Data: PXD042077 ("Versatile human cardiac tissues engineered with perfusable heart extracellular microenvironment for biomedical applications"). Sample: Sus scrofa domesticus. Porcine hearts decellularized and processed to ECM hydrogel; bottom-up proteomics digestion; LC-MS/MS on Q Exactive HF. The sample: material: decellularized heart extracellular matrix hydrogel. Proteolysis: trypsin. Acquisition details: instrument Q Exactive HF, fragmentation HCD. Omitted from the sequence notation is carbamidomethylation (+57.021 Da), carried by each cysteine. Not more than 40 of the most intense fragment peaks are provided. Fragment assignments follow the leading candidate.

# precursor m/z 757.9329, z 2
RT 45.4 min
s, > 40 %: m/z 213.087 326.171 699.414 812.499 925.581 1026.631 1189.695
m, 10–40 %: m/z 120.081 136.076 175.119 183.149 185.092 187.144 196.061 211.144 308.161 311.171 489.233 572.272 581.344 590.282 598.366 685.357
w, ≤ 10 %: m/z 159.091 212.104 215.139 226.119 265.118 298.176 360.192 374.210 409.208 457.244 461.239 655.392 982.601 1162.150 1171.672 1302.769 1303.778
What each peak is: y1 175.119, y5 598.366, y6 699.414, y7 812.499, y8 925.581, y9 1026.631, y10 1189.695, y11 1302.769, b2 213.087, b3 326.171, b4 489.233, b5 590.282, y5-NH3 581.344, y10-H2O 1171.672, b3-H2O 308.161, b5-H2O 572.272, b6-H2O 685.357, a2 185.092, a3 298.176, a4 461.239, int. PI-CO 183.149, int. TI-CO 187.144, int. PI 211.144, int. PN 212.104, int. TI 215.139, int. YT 265.118, int. PNV 311.171, int. PIY 374.210, immonium Y 136.076, y11 isotope 1303.778
Call: DPIYTIITPNVLR (confidence 0.99)
Modifications: none
Molecular formula: C70H115N17O20
Intensity explained: 91%
Backbone bonds with an ion: 8 of 12
Observed mass: 1513.851 Da
Cleavage: one end was not made by the enzyme
Residues the ladder does not order: D1-P2, P9-L12